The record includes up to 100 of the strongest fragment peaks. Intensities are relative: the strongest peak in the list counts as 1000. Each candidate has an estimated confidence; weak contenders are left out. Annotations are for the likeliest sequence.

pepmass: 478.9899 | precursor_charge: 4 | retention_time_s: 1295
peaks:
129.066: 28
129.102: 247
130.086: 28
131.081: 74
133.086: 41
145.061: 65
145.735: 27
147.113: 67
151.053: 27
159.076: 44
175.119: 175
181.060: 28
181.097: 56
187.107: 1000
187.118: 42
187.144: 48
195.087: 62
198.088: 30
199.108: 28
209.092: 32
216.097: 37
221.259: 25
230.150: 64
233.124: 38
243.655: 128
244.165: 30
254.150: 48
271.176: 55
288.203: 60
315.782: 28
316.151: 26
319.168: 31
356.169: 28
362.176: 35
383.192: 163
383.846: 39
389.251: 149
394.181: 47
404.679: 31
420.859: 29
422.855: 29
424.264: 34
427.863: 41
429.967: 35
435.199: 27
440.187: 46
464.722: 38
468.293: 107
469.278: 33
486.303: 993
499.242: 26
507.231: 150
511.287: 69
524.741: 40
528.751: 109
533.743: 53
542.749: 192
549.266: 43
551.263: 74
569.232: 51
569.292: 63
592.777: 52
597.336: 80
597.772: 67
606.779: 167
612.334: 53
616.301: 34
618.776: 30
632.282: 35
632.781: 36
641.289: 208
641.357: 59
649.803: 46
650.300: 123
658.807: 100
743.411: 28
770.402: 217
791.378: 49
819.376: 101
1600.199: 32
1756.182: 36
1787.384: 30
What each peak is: 129.07 int. GA; 131.08 int. GT-CO; 145.06 b2; 159.08 int. GT; 175.12 y1; 181.10 int. PT-H2O; 195.09 int. GH; 198.09 int. QS-H2O; 199.11 int. PT; 216.10 int. QS; 243.66 y4 2+; 271.18 y2-NH3; 288.20 y2; 389.25 y3; 394.18 int. HGAQ; 440.19 b5; 468.29 y4-H2O; 469.28 y4-NH3; 486.30 y4; 507.23 b10 2+; 533.74 b11-H2O 2+; 542.75 b11 2+; 569.23 b6; 597.34 y5-NH3; 597.77 b12-H2O 2+; 606.78 b12 2+; 641.29 b13-H2O 2+; 650.30 b13 2+; 791.38 a8; 819.38 b8
Candidate: SGTGHELHHGAQSQPTLR - 0.99
PTMs: none
Chemical formula: C79H125N29O27
Calculated monoisotopic mass: 1911.9300 Da
Intensity explained: 49%
Cleavages seen: 12 of 17
From protein: Uncharacterized protein (AXG93_2964s1050, A0A176VIQ1)
Neutral mass: 1911.930 Da

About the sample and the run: Sample: Marchantia polymorpha. Proteolytic enzyme: trypsin. The peptide ions were fragmented by HCD; the mass spectrometer was Orbitrap Exploris 480.